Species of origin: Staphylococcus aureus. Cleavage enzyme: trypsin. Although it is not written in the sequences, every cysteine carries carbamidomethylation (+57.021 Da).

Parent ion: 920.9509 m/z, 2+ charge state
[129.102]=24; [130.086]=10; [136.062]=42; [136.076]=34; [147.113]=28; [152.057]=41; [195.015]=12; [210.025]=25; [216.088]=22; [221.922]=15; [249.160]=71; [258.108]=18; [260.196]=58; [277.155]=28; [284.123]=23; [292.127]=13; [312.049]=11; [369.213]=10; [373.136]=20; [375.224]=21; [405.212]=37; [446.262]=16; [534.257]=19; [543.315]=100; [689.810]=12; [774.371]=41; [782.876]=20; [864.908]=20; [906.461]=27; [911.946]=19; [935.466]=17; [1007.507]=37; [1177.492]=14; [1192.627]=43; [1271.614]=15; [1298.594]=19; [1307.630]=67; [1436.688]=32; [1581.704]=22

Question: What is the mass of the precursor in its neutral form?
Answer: 1839.887 Da, the result of (m/z minus 1.00728) times 2.

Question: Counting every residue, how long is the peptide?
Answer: Residue count: 16.

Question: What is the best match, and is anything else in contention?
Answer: LYQEN(deam)GKTSFEPADLK (0.99)

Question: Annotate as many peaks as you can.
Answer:
543.315	y5
249.160	a2
1307.630	y12
260.196	y2
1192.627	y11
774.371	y14-17^2+
405.212	b3
1007.507	y9
136.076	imm Y
1436.688	y13
277.155	b2
147.113	y1
906.461	y8
129.102	y1-18
284.123	int(PAD)
1581.704	b14
375.224	y3
782.876	y14^2+
373.136	int(QEN(deam))
534.257	b4
1298.594	b11
911.946	precursor-18^2+
258.108	int(QE)
446.262	y4
292.127	int(YQ)
689.810	b12-17^2+
130.086	y1-17

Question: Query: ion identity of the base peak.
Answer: Peak m/z 543.315 -> y5: the last 5 residues (PADLK), charge 1+.

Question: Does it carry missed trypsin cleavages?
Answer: 1, C-terminal to K7.